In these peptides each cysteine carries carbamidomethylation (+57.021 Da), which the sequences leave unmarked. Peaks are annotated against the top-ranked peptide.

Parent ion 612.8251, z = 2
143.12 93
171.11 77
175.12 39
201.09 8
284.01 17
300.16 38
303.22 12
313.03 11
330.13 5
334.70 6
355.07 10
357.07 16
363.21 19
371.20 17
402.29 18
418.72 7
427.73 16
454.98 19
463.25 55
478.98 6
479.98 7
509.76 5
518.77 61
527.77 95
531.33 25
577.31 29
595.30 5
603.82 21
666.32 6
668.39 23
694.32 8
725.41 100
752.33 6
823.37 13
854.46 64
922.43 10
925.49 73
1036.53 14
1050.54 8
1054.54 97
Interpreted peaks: 143.12 [a2], 171.11 [b2], 175.12 [y1], 201.09 [int. EA], 300.16 [b3], 303.22 [y2], 330.13 [int. EAE], 334.70 [y5(2+)], 363.21 [y6(2+)], 371.20 [b4], 402.29 [y3], 418.72 [y7-H2O(2+)], 427.73 [y7(2+)], 463.25 [y8(2+)], 518.77 [y9-H2O(2+)], 527.77 [y9(2+)], 531.33 [y4], 577.31 [y10(2+)], 603.82 [precursor-H2O(2+)], 668.39 [y5], 694.32 [b7], 725.41 [y6], 823.37 [b8], 854.46 [y7], 922.43 [b9], 925.49 [y8], 1036.53 [y9-H2O], 1050.54 [b10], 1054.54 [y9]
First choice: AVEAEGHEVKR
Confidence in the match: 0.99
Modified residues: none | Theoretical neutral mass: 1223.6258 Da | Bond coverage: 10 of 10 | From protein: Serine/threonine-protein phosphatase 4 regulatory subunit 2 (PPP4R2, Q9NY27) | Protein positions: 237-247 | Protein's organism: Homo sapiens | Observed mass: 1223.636 Da | Order taken from the database: none

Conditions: The sample is from Homo sapiens. Which fragmentation method? HCD.